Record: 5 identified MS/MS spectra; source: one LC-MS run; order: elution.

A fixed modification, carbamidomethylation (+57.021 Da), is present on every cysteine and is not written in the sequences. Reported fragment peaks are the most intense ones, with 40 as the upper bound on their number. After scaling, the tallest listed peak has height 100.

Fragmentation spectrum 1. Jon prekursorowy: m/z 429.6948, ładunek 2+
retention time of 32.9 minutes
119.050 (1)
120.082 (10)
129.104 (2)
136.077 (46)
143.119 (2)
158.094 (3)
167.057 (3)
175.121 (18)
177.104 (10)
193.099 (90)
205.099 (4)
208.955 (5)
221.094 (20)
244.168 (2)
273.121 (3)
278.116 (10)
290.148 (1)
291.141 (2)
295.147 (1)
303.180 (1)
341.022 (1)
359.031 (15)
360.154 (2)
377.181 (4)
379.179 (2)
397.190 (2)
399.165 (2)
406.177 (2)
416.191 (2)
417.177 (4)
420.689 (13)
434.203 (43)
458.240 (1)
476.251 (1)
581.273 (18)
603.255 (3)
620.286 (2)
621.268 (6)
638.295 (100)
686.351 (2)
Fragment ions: y1 175.121, y2 290.148, y3 377.181, y4 434.203, y5 581.273, y5++ 291.141, y6 638.295, b2 221.094, b3 278.116, y1-NH3 158.094, y2-NH3 273.121, y3-NH3 360.154, y4-H2O 416.191, y4-NH3 417.177, y6-H2O 620.286, y6-NH3 621.268, a2 193.099, precursor-H2O++ 420.689, internal GF-CO 177.104, internal GF 205.099, F immonium 120.082, Y immonium 136.077
Peptide call: GYGFGSDR
Conf.: 99%
Close rivals: none close
Mass error: +9.6 ppm; Stretches of unproven order: G1-Y2

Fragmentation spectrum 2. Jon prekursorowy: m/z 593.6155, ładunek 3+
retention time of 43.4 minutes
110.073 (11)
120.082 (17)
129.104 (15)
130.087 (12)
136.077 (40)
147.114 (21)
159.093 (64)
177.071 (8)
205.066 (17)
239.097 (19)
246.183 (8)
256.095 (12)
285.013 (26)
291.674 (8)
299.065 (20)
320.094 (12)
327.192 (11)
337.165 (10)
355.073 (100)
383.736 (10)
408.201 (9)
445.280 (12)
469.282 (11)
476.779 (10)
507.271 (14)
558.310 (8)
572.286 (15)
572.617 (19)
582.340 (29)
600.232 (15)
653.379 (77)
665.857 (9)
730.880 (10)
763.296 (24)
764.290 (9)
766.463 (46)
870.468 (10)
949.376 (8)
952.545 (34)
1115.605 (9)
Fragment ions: y1 147.114, y2 246.183, y4 445.280, y5 582.340, y5++ 291.674, y6 653.379, y6++ 327.192, y7 766.463, y7++ 383.736, y8 952.545, y8++ 476.779, y9 1115.605, y9++ 558.310, y12++ 665.857, b2 205.066, b3 320.094, y1-H2O 129.104, y1-NH3 130.087, b3-CH4SO 256.095, b7-CH4SO 600.232, b8-CH4SO 763.296, b9-CH4SO 949.376, a2 177.071, precursor-CH4SO+++ 572.286, internal AHQ 337.165, internal AHQA 408.201, H immonium 110.073, Y immonium 136.077, W immonium 159.093, precursor-CH4SO+++ 13C 572.617
Peptide call: M(ox)GDEGSAYWIAHQAVK
Conf.: 99%
Close rivals: none close
Mass error: +8.6 ppm; Stretches of unproven order: M1-G2, G5-A7, Q13-A14

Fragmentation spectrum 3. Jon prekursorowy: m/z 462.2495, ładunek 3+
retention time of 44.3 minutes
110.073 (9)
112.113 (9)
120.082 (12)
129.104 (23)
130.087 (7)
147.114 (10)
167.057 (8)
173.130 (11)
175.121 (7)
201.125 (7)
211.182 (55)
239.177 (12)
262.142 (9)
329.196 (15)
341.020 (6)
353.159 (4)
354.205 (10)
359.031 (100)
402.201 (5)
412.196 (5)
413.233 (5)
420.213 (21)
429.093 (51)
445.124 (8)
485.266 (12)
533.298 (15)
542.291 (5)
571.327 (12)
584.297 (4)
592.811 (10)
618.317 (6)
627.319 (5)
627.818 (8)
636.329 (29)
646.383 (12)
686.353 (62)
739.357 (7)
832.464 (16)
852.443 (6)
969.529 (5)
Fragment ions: y1 147.114, y2 262.142, y4 420.213, y5 533.298, y6 646.383, y7 832.464, y8 969.529, y8++ 485.266, y9++ 542.291, y10++ 592.811, y11++ 636.329, b2 201.125, b6 739.357, b7 852.443, y1-H2O 129.104, y1-NH3 130.087, y4-H2O 402.201, y10-NH3++ 584.297, y11-H2O++ 627.319, y11-NH3++ 627.818, a2 173.130, internal TNH 353.159, H immonium 110.073
Peptide call: LSTNHWLIGTDK
Conf.: 99%
Close rivals: none close
Mass error: +8.7 ppm; Stretches of unproven order: G9-T10

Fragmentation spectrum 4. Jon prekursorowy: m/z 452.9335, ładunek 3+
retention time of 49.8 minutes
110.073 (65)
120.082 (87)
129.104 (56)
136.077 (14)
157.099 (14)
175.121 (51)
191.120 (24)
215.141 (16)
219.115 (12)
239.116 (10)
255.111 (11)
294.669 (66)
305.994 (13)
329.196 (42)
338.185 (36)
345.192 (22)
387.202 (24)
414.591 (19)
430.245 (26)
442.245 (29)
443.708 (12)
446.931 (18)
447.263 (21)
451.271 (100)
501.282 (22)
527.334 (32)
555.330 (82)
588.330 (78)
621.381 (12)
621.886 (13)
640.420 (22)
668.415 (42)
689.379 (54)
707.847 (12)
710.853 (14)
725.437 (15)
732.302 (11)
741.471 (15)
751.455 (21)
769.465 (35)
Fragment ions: y1 175.121, y2 338.185, y3 451.271, y4 588.330, y4++ 294.669, y5 689.379, y5++ 345.192, y10++ 621.381, y10+++ 414.591, b4 442.245, b5 555.330, b6 668.415, b7 769.465, b2-NH3 255.111, b7-H2O 751.455, a5 527.334, a6 640.420, a7 741.471, precursor-H2O+++ 446.931, internal LT 215.141, internal TH 239.116, H immonium 110.073, Y immonium 136.077, precursor-H2O+++ 13C 447.263, y10++ 13C 621.886
Peptide call: DRLGILTHLYR
Conf.: 99%
Close rivals: none close
Mass error: +8.3 ppm; Stretches of unproven order: R2-G4

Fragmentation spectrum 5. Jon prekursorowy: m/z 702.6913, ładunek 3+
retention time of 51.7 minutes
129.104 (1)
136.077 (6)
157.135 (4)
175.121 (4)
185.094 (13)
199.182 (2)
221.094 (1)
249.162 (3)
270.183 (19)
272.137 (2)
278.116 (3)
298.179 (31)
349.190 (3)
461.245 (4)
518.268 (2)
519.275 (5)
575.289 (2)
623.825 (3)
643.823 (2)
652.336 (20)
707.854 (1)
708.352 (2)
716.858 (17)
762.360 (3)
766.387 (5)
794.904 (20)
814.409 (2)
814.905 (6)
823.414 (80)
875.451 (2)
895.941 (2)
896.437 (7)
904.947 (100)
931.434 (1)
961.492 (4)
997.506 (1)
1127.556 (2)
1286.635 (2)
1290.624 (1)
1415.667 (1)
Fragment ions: y8 875.451, y12++ 623.825, y13++ 652.336, y14++ 716.858, y15++ 766.387, y16++ 794.904, y17++ 823.414, y18++ 904.947, y19++ 961.492, b2 185.094, b3 298.179, b4 461.245, b5 518.268, b6 575.289, y13-NH3 1286.635, y13-NH3++ 643.823, y14-NH3 1415.667, y14-H2O++ 707.854, y14-NH3++ 708.352, y17-H2O++ 814.409, y17-NH3++ 814.905, y18-H2O++ 895.941, y18-NH3++ 896.437, a3 270.183, Y immonium 136.077
Peptide call: (ac)-AAIYGGVEGGGTRSEVLLVSE
Conf.: 90%
Close rivals: none close
Mass error: -5.7 ppm; Stretches of unproven order: A1-A2, G10-R13, S14-E21

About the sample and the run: Sample origin: Homo sapiens. The peptide ions were fragmented by HCD.